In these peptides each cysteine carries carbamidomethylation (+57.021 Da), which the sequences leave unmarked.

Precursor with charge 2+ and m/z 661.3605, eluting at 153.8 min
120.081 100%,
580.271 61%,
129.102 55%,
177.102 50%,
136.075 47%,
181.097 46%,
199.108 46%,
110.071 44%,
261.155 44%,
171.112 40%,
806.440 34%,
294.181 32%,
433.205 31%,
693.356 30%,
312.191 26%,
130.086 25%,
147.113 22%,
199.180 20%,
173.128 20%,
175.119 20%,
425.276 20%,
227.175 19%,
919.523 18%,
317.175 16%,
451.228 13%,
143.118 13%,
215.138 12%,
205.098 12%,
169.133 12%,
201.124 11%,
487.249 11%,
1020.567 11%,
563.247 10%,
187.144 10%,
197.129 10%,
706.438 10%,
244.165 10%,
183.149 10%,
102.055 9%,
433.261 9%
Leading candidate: GFPTILIFGDNK, 99%
Modifications: none
Molecular formula: C63H96N14O17
Calculated monoisotopic mass: 1320.7078 Da
Mass error: -1.0 ppm
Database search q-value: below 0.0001
Source protein: protein disulfide-isomerase (A0A3Q0KSZ2)
Position in protein: 93-104
Residues whose order the peaks leave open: G1-F2, G9-D10
Peak annotations:
120.081  imm(F)
129.102  y1-H2O
130.086  y1-NH3
147.113  y1
171.112  internal PT-CO
177.102  a2
181.097  internal PT-H2O
187.144  internal TI-CO
197.129  internal TI-H2O
199.108  internal PT
199.180  internal IL-CO
205.098  b2
215.138  internal TI
227.175  internal IL
261.155  y2
294.181  internal PTI-H2O
312.191  internal PTI
425.276  internal PTIL
433.205  y4
563.247  y5-NH3
580.271  y5
693.356  y6
806.440  y7
919.523  y8
1020.567  y9

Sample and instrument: Species: Schistosoma mansoni. The sample: material: male head; time: adult, 45 days after mouse infection; sex: male. Protein digestion was performed with trypsin.